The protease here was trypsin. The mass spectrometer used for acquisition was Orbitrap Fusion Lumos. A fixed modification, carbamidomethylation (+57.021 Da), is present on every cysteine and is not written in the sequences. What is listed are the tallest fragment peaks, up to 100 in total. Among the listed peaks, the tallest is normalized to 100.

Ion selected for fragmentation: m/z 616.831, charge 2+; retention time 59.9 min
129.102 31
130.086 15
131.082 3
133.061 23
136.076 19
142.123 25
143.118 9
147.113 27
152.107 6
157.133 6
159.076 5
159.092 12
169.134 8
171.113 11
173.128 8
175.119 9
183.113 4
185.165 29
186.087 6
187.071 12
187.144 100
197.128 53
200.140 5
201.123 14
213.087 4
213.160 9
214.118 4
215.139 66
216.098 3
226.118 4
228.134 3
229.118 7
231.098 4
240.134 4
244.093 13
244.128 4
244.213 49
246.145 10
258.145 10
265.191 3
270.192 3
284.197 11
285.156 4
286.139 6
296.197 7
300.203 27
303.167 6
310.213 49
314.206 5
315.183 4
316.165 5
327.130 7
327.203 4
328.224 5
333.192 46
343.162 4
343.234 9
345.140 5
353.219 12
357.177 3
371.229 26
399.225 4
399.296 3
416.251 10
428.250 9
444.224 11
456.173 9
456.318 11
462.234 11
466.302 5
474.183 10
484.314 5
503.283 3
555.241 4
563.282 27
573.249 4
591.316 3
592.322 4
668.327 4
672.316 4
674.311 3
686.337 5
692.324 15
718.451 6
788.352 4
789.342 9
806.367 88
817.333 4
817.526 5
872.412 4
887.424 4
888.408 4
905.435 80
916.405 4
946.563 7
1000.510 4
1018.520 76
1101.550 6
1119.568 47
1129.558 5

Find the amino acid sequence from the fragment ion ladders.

The 2+ precursor ion, m/z 616.831, has neutral mass 1231.647 Da.

The y series goes from the C-terminus, and its starting value is water plus a proton (19.018):
y1 147.113: +128.095 = K
y2 333.192: +186.079 = W
y3 462.234: +129.042 = E
y4 563.282: +101.048 = T
y5 692.324: +129.042 = E
y6 806.367: +114.043 = N
y7 905.435: +99.068 = V
y8 1018.520: +113.085 = L/I
y9 1119.568: +101.048 = T
MH+ exceeds the last y ion by 113.09, corresponding to L/I

Start at 1.007 (a proton) and follow the b series from the N-terminus:
b2 215.139: +214.132 = a gap that could be L/I + T
b3 328.224: +113.085 = L/I

The peptide in the match is ITLVNETEWK, at 1231.645 Da by calculation. Caveat: nothing in these steps tells L from I.

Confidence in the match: 99%
Labelled peaks: y1-H2O = 129.102, y1-NH3 = 130.086, y1 = 147.113, imm. W = 159.092, int(LV-CO) = 185.165, a2 = 187.144, b2-H2O = 197.128, int(ET-H2O) = 213.087, int(LV) = 213.160, int(VN) = 214.118, b2 = 215.139, int(NE-CO) = 216.098, int(ET) = 231.098, int(NE) = 244.093, int(TLV-H2O) = 296.197, b3-H2O = 310.213, int(TLV) = 314.206, y2-H2O = 315.183, y2-NH3 = 316.165, int(NET-H2O) = 327.130, int(LVN) = 327.203, b3 = 328.224, y2 = 333.192, int(VNE) = 343.162, int(NET) = 345.140, int(TLVN) = 428.250, y3-H2O = 444.224, y3 = 462.234, int(NETE) = 474.183, y4 = 563.282, y5-H2O = 674.311, y5 = 692.324, y6-H2O = 788.352, y6-NH3 = 789.342, y6 = 806.367, y7-H2O = 887.424, y7-NH3 = 888.408, y7 = 905.435, y8-H2O = 1000.510, y8 = 1018.520, y9-H2O = 1101.550, y9 = 1119.568